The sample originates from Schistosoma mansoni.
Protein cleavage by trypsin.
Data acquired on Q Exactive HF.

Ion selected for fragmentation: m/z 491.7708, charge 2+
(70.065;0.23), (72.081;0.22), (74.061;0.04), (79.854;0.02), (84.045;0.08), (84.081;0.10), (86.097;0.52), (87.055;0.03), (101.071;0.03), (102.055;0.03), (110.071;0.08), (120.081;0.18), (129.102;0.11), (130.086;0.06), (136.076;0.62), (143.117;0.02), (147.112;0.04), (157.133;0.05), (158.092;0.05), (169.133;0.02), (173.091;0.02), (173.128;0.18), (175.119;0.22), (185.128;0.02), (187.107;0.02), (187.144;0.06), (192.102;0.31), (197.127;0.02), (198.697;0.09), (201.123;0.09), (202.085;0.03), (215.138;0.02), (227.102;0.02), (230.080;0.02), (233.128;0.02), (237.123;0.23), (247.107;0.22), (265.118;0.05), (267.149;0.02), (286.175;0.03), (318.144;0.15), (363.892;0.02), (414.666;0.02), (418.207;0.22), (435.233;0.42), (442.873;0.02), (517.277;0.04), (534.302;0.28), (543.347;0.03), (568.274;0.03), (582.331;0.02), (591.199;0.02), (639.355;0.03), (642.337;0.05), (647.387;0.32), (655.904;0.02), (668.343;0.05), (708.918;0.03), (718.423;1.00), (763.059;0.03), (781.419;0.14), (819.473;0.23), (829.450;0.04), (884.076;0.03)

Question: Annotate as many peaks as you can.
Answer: imm P = 70.065 | imm V = 72.081 | imm T = 74.061 | imm L/I = 86.097 | imm Y = 136.076 | int(AL-CO) = 157.133 | y1-NH3 = 158.092 | int(VP-CO) = 169.133 | int(TA) = 173.091 | y1 = 175.119 | int(AL) = 185.128 | int(VP) = 197.127 | a2 = 237.123 | b2-H2O = 247.107 | b2 = 265.118 | int(TAL) = 286.175 | b3-H2O = 318.144 | y3-NH3 = 418.207 | y3 = 435.233 | y4-NH3 = 517.277 | y4 = 534.302 | y5 = 647.387 | y6 = 718.423 | y7 = 819.473

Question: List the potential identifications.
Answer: YTALVPYR (prob. 99%)